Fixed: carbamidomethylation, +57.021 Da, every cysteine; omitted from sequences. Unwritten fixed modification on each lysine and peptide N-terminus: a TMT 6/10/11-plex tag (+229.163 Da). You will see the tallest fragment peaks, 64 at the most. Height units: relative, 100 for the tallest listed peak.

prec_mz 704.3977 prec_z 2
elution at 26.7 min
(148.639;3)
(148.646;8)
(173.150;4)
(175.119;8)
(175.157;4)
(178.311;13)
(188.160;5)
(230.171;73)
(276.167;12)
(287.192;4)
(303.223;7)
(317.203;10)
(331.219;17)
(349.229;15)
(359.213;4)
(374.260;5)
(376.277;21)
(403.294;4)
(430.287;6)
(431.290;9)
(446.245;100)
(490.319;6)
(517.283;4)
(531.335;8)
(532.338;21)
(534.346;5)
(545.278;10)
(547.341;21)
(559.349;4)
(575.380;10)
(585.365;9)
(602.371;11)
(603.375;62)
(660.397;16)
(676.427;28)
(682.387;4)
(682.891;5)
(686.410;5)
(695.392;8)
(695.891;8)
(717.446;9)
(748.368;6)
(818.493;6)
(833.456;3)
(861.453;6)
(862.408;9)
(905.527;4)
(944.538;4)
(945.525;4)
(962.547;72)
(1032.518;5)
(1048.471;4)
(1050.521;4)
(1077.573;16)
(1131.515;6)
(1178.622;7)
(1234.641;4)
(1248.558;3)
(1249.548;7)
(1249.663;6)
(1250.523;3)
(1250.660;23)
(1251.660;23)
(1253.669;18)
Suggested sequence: TDGSTGIGNK
Match probability: 99%
Precursor error: +2.7 ppm; Bond coverage: 9 of 9; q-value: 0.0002; Protein: Small ribosomal subunit protein RACK1y (RACK1B, Q9C4Z6); Residues: 282-291; Species: Arabidopsis thaliana; Precursor neutral mass: 1406.781 Da
Fragment annotation: 230.171 cleaved tag; 303.223 a1; 331.219 b1; 376.277 y1; 446.245 b2; 490.319 y2; 547.341 y3; 695.392 precursor-H2O++; 695.891 precursor-H2O++ isotope; 717.446 y5; 748.368 b6; 818.493 y6; 833.456 a7; 861.453 b7; 905.527 y7; 944.538 y8-H2O; 945.525 y8-NH3; 962.547 y8; 1032.518 b9; 1077.573 y9

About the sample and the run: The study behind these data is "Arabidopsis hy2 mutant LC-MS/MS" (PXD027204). Organism of origin: Arabidopsis thaliana. Recorded for this sample: strain: Col-4; material: seedlings; genotype: wild type; medium: half-strength Murashige and Skoog, 1% sucrose, agar; fraction: 5. Proteins were proteolysed with trypsin. The mass spectrometer used was Orbitrap Fusion Lumos, with HCD as the fragmentation method.